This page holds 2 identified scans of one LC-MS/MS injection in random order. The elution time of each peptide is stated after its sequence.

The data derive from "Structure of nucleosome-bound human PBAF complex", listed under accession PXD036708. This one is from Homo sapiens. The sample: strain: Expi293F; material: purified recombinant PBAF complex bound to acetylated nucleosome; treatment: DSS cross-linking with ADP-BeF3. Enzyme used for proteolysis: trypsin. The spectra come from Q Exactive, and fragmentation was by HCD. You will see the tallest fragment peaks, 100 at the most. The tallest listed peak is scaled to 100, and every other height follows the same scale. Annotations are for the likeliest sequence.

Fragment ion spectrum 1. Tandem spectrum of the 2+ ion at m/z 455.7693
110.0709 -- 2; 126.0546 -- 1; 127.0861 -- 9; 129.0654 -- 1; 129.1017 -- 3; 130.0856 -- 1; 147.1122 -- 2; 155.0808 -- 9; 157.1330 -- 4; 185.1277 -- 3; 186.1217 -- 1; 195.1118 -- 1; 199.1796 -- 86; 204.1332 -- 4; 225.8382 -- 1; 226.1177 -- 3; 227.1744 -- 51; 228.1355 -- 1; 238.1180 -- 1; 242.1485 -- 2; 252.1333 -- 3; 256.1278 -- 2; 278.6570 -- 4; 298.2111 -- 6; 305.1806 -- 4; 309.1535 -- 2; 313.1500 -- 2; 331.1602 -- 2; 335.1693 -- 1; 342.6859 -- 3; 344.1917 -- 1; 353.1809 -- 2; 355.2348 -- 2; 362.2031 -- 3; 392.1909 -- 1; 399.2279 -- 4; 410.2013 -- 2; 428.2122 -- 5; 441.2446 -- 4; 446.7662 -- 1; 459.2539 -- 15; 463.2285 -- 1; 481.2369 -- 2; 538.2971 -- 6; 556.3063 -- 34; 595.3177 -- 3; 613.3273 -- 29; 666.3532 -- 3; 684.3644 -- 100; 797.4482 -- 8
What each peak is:
147.1122  y1+
204.1332  y2+
305.1806  y3+
362.2031  y4+
459.2539  y5+
556.3063  y6+
278.6570  y6++
613.3273  y7+
684.3644  y8+
342.6859  y8++
797.4482  y9+
399.2279  y9++
227.1744  b2+
298.2111  b3+
355.2348  b4+
129.1017  y1-H2O+
130.0856  y1-NH3+
186.1217  y2-H2O+
344.1917  y4-H2O+
441.2446  y5-H2O+
538.2971  y6-H2O+
595.3177  y7-H2O+
666.3532  y8-H2O+
199.1796  a2+
446.7662  precursor-H2O++
127.0861  int. GP-CO
129.0654  int. AG
155.0808  int. GP
157.1330  int. LA-CO
185.1277  int. LA
195.1118  int. PP
226.1177  int. AGP
238.1180  int. PGT-H2O
242.1485  int. LAG
252.1333  int. GPP
256.1278  int. PGT
309.1535  int. GPPG
313.1500  int. PGTG
353.1809  int. PPGT
410.2013  int. PPGTG
Top hit: LLAGPPGTGK, 99%
Recorded at 42.5 min

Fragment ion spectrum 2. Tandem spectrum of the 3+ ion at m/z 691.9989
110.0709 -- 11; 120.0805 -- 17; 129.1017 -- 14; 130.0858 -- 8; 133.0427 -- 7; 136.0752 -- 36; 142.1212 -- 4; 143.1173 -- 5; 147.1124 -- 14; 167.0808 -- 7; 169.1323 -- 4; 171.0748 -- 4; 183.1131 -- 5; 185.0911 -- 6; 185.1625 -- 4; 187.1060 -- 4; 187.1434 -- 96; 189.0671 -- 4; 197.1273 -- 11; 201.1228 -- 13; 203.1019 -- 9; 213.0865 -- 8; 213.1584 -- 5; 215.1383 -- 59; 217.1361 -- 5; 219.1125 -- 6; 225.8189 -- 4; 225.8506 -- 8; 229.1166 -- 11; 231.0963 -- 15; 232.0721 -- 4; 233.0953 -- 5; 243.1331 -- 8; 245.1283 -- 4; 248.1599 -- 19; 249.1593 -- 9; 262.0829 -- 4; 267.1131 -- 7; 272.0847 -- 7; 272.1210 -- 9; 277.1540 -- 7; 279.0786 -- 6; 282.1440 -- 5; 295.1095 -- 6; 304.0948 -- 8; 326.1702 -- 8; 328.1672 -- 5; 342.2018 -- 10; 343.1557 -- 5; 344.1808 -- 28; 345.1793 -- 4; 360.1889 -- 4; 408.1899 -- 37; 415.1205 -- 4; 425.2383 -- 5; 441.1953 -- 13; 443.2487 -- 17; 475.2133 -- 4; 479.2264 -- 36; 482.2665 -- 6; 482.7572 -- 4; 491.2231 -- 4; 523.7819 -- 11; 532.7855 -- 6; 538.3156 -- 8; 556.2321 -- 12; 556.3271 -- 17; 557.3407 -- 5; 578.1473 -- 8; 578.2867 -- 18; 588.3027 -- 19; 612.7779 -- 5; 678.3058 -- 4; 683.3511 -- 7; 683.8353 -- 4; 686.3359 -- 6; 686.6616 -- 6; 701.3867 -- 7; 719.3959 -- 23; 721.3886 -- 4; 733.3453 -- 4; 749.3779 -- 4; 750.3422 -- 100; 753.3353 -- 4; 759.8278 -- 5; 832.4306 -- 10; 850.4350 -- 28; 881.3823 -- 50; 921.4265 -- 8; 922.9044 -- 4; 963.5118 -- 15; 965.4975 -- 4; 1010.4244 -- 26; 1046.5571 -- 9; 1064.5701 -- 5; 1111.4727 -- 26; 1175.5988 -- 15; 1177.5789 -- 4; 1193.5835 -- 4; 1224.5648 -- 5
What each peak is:
147.1124  y1+
248.1599  y2+
408.1899  y3+
479.2264  y4+
750.3422  y7+
881.3823  y8+
441.1953  y8++
1010.4244  y9+
1111.4727  y10+
1224.5648  y11+
612.7779  y11++
678.3058  y12++
759.8278  y13++
215.1383  b2+
344.1808  b3+
443.2487  b4+
556.3271  b5+
719.3959  b6+
850.4350  b7+
963.5118  b8+
1064.5701  b9+
129.1017  y1-H2O+
130.0858  y1-NH3+
921.4265  y16-H2O++
197.1273  b2-H2O+
326.1702  b3-H2O+
425.2383  b4-H2O+
701.3867  b6-H2O+
832.4306  b7-H2O+
1046.5571  b9-H2O+
1175.5988  b10-H2O+
187.1434  a2+
185.1625  int. VL-CO
189.0671  int. MG
201.1228  int. EV-CO
203.1019  int. TE-CO
213.0865  int. TE-H2O
213.1584  int. VL
229.1166  int. EV
231.0963  int. TE
232.0721  int. AC[+57.0215]
243.1331  int. LE
249.1593  int. LY-CO
262.0829  int. C[+57.0215]T
267.1131  int. YM-CO
272.1210  int. GDV
277.1540  int. LY
295.1095  int. YM
304.0948  int. MGD
342.2018  int. LEV
133.0427  imm C(cam)
136.0752  imm Y
Top hit: TLEVLYMLTEMGDVAC[+57.0215]TK, 99%
Recorded at 124.2 min